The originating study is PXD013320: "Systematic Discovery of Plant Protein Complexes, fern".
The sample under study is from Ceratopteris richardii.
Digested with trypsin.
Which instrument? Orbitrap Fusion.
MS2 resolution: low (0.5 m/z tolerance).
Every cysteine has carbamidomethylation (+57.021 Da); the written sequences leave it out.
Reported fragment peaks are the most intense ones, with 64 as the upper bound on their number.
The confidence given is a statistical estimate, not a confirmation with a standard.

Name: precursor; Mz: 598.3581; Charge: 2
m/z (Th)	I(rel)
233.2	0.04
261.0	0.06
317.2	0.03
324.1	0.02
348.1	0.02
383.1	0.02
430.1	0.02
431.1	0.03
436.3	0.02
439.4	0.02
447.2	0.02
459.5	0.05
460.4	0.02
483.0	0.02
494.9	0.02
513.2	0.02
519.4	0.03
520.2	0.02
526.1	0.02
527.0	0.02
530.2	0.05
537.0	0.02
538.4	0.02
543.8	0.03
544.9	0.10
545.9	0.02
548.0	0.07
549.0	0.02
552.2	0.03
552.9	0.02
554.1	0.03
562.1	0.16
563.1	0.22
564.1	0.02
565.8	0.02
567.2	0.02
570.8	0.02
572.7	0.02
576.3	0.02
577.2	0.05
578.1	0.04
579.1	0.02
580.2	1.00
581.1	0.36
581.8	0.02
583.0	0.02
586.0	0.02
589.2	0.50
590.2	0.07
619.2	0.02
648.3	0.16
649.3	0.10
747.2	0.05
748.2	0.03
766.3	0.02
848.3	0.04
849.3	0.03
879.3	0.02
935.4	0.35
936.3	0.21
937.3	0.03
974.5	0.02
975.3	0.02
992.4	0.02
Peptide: FLSTVAFLLGK [almost certain]
PTMs: none | Formula: C59H94N12O14 | Mass error: +0.3 ppm | Matched intensity: 37% | Backbone bonds with an ion: 7 of 10
Annotation:
261.0,b2+
317.2,y3+
430.1,y4+
431.1,b4-H2O+
530.2,b5-H2O+
548.0,b5+
549.0,b5+ isotope
577.2,y5+
589.2,prec-H2O++
648.3,y6+
747.2,y7+
766.3,b7+
848.3,y8+
935.4,y9+
936.3,y9+ isotope
974.5,b9-H2O+